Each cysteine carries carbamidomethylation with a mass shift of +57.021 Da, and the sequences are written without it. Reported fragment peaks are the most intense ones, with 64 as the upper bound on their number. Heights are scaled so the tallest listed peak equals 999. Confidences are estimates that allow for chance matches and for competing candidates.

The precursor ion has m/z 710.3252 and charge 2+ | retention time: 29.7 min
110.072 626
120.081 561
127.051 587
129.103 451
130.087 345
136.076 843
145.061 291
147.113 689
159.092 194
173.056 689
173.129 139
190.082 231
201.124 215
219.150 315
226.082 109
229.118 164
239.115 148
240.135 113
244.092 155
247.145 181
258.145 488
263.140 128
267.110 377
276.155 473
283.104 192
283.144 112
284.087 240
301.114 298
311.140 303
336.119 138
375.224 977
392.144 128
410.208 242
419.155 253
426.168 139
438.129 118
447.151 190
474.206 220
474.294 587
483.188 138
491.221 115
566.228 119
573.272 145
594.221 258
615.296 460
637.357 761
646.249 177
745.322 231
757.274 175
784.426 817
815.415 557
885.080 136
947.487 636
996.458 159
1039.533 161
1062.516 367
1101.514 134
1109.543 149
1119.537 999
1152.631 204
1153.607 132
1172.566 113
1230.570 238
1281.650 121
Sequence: GDQGDYFYVVEK
P(correct): 99%
Mods: none; Elemental formula: C65H90N14O22; Bonds covered: 10 of 11; Precursor neutral mass: 1418.636 Da; Specificity: one end was not made by the enzyme; Order not shown by the fragments: G1-D2
Fragment annotation: imm(F) 120.081, y1-H2O 129.103, y1-NH3 130.087, imm(Y) 136.076, a2 145.061, y1 147.113, b2 173.056, int(VE-CO) 201.124, int(VE) 229.118, int(DQ) 244.092, y2-H2O 258.145, int(YV) 263.140, y2 276.155, b3-H2O 283.104, int(YF-CO) 283.144, b3-NH3 284.087, b3 301.114, int(YF) 311.140, int(GDY) 336.119, y3 375.224, int(FYV) 410.208, int(DYF) 426.168, int(YFY) 474.206, y4 474.294, int(GDYF) 483.188, int(YFYV) 573.272, y10-H2O^2 615.296, y5 637.357, y6 784.426, y7 947.487, y8 1062.516, y9 1119.537, y10-NH3 1230.570

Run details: Organism: Saccharomyces cerevisiae. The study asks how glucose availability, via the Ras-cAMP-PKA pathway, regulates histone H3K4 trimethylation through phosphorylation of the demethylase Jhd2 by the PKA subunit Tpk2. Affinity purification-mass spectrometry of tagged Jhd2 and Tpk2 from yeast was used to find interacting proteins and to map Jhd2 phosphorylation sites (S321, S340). The proteins were cleaved with trypsin. Instrument and fragmentation method: Q Exactive HF, HCD.